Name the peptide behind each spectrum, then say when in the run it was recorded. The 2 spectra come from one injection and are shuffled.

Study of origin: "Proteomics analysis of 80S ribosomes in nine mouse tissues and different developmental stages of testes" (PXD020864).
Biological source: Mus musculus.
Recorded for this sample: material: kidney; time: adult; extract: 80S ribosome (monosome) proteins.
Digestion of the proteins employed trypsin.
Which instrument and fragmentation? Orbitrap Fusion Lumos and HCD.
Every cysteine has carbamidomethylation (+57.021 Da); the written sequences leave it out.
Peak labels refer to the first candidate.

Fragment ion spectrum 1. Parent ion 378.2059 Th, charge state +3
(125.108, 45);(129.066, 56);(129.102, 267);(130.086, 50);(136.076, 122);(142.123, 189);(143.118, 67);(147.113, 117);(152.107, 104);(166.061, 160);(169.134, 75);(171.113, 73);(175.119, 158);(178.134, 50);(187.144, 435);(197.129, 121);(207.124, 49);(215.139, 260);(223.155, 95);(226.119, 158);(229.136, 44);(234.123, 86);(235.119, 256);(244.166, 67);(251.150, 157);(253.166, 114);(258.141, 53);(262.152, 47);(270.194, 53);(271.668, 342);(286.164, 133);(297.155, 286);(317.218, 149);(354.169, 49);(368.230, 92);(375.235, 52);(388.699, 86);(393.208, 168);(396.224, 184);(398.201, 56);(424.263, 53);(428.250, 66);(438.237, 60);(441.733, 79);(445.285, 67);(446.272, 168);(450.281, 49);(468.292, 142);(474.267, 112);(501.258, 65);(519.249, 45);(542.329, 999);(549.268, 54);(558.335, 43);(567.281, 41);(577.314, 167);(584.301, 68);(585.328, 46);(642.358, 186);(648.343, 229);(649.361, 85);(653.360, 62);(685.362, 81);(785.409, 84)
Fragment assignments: 175.12: y1; 223.16: a2; 251.15: b2; 270.19: y2-H2O; 375.24: y3; 393.21: y7^2; 441.73: y8^2; 446.27: y4; 501.26: y9-H2O^2; 577.31: y5; 648.34: y6; 785.41: y7
Call: LHPHAMASIR (99%)
tR = 11.3 min

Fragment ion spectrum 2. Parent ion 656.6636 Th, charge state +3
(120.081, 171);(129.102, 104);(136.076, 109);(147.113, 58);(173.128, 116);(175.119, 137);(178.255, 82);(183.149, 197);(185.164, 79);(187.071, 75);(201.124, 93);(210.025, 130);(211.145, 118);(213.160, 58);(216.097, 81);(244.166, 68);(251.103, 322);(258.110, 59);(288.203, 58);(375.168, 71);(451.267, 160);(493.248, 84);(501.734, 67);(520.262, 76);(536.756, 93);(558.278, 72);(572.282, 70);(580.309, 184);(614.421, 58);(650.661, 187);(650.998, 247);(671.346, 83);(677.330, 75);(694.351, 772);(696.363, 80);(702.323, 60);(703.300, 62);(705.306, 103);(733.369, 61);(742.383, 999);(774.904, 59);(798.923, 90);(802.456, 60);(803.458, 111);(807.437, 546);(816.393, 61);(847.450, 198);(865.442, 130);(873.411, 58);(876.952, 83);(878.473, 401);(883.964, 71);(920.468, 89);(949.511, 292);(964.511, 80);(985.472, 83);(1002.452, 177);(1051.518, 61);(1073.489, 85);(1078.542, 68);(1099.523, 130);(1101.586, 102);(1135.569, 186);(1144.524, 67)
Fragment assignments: 120.08: imm F; 136.08: imm Y; 175.12: y1; 187.07: int GE; 216.10: b2; 258.11: int GEA; 288.20: y2; 451.27: y3; 501.73: b10-NH3^2; 536.76: b11-H2O^2; 580.31: y4; 650.66: precursor-H2O^3; 651.00: precursor-H2O^3+i; 677.33: y5-NH3; 694.35: y5; 702.32: b7-H2O; 703.30: b7-NH3; 774.90: y14^2; 807.44: y6; 816.39: b8-NH3; 873.41: b9-NH3; 876.95: y16^2; 878.47: y7; 920.47: y17^2; 949.51: y8; 1002.45: b10-NH3; 1073.49: b11-NH3; 1078.54: y9; 1135.57: y10; 1144.52: b12-NH3
Call: QSGFGKDLGEAALNEYLR (99%)
tR = 67.2 min